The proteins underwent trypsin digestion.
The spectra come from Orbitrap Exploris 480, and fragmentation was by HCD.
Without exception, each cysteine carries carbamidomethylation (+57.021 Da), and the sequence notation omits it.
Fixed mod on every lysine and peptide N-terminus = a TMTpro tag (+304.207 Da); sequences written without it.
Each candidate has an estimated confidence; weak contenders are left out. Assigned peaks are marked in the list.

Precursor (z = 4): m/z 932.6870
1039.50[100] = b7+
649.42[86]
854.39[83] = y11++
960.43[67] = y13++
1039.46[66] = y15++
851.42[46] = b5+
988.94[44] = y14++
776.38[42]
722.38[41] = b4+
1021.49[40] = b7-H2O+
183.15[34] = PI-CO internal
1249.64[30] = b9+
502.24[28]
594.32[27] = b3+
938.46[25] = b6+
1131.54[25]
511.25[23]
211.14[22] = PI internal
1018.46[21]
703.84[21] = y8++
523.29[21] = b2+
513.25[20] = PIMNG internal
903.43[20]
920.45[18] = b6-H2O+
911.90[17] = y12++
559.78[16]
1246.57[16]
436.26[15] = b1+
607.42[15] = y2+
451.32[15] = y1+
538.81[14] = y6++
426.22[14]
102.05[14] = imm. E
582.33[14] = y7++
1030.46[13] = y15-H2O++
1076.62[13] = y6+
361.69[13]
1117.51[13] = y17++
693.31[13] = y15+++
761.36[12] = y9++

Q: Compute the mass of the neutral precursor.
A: (m/z − 1.00728) × 4 = 3726.719 Da.

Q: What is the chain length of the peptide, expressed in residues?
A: It contains 28 residues.

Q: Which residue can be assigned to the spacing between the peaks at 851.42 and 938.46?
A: The step is 87.04; serine (S) has residue mass 87.03 and matches it.

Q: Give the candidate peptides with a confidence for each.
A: MSAQESTPIMNGVTGPDGEDY[Phospho]SPWADRK
ID confidence: confident

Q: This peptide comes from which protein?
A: BAR/IMD domain-containing adapter protein 2 (BAIAP2, Q9UQB8), residues 290 to 317.

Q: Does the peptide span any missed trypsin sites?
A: Yes: after R27 (1 in all).